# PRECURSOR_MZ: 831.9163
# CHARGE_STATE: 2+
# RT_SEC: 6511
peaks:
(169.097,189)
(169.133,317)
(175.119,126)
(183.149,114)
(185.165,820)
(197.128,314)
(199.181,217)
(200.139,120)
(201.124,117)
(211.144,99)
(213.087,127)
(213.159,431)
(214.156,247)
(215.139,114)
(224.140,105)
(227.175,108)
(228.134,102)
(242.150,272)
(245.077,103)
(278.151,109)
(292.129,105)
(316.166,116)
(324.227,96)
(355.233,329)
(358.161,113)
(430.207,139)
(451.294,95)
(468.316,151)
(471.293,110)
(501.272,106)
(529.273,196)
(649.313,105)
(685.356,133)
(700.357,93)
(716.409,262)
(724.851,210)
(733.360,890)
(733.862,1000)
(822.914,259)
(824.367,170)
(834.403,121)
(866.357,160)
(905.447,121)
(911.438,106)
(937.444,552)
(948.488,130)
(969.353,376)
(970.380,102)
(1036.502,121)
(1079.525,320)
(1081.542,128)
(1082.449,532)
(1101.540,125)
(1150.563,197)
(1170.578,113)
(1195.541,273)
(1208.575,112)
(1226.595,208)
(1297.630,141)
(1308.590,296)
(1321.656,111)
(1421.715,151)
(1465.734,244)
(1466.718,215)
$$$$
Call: QLILLLCSEENMEK - 0.70
Observed mass: 1661.818 Da
Peaks accounted for:
- y9, 1082.449
- y8, 969.353
- b3, 355.233
- y10, 1195.541
- b2, 242.150
- p-H2O^2, 822.914
- a2, 214.156
- y7, 866.357
- y12, 1421.715
- b4, 468.316
- b2-H2O, 224.140
- b4-NH3, 451.294

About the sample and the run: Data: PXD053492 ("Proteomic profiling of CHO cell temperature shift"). Species of origin: Cricetulus griseus. Recorded for this sample: strain: CHO-K1 (monoclonal antibody producing); material: cells; medium: SFM-II; treatment: 37 °C (no shift). Proteolytic enzyme: trypsin. Instrument: Orbitrap Eclipse (fragmentation by HCD).